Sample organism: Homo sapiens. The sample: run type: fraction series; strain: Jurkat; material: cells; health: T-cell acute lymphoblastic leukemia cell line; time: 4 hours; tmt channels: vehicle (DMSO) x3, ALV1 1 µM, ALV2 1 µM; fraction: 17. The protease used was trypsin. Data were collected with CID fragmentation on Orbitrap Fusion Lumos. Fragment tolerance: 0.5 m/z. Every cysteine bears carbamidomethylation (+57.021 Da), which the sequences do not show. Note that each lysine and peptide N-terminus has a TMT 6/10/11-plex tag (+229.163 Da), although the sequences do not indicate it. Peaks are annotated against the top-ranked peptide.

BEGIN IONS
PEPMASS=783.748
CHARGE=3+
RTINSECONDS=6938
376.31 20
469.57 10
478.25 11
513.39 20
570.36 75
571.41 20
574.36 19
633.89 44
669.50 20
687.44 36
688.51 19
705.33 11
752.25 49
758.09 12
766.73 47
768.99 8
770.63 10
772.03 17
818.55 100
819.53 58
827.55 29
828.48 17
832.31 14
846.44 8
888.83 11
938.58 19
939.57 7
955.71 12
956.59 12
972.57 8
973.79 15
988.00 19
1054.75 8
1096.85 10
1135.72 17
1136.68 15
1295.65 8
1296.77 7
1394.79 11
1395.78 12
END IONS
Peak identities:
y1	376.31
y2	513.39
y3	570.36
y4	669.50
y5	770.63
y6	827.55
y7	955.71
y8	1054.75
y12++	766.73
y14++	888.83
b3	574.36
b4	687.44
b5	818.55
b7	972.57
b8	1135.72
b9	1295.65
b10	1394.79
y13++ or b13-H2O++	832.31
y3 13C	571.41
b4 13C	688.51
b5 13C	819.53
y6 13C	828.48
b8 13C	1136.68
b9 13C	1296.77
b10 13C	1395.78
Best match: NMVIMPGYCVQGTVGHK
Reliability: 0.99
PTMs: only the fixed ones
Calculated mass: 2348.2209 Da
From protein: Integrator complex subunit 11 (INTS11, Q5TA45)
Protein positions: 346-362
Organism: Homo sapiens
Measured neutral mass: 2348.222 Da
Residues whose order the peaks leave open: N1-V3, P6-G7